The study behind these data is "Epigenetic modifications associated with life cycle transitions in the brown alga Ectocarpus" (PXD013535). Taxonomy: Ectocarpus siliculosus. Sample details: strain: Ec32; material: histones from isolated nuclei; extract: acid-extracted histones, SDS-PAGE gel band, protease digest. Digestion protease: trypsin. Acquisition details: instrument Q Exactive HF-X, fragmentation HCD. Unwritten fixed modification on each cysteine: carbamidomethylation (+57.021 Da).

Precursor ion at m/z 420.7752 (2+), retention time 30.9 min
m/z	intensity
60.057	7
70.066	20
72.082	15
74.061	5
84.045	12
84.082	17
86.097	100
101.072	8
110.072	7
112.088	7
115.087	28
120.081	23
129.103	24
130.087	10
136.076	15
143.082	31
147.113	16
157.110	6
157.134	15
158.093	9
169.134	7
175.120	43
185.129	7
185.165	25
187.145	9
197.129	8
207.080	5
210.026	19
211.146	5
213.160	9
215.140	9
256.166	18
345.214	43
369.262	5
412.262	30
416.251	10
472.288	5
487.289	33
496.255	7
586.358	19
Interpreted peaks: none made
First choice: none found
Observed mass: 839.536 Da